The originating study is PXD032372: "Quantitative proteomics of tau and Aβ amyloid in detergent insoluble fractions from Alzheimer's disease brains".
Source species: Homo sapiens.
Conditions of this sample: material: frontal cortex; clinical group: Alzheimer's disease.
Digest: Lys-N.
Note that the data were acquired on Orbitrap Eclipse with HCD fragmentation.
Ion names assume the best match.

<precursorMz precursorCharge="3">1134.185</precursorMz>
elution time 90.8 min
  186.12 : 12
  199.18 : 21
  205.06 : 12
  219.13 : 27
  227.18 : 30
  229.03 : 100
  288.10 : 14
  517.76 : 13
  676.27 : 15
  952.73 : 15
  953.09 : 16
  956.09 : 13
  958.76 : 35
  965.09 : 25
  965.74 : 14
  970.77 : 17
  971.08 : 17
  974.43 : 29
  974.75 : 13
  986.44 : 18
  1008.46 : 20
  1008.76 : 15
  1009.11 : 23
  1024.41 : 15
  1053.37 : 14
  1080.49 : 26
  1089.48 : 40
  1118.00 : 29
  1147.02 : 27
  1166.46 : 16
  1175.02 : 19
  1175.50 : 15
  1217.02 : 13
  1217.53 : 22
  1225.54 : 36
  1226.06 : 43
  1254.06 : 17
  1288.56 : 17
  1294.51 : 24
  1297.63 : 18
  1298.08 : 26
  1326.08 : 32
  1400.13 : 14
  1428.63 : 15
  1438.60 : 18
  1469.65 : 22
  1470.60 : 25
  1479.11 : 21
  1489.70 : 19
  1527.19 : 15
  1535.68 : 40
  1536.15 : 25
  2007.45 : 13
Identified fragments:
219.13 → y2 +IS
186.12 → b1 +(cam)-K
1053.37 → b8
1166.46 → b9 +L
1294.51 → b10 +Q
676.27 → b11 2+ +G
1089.48 → b18 2+
1118.00 → b19 2+ +G
1175.02 → b21 2+ +GG
1225.54 → b22 2+ +T
1254.06 → b23 2+ +G
1326.08 → b25 2+ +SG
1080.49 → b18-H2O 2+
1217.02 → b22-NH3 2+
1288.56 → b24-H2O 2+
1217.53 → b22-NH3 2+ isotope
Interpretation: (cam)-KESESC(cam)DC(cam)LQGFQLTHSLGGGTGSGM(ox)GTLLIS
Probability: 0.30
Measured neutral mass: 3399.533 Da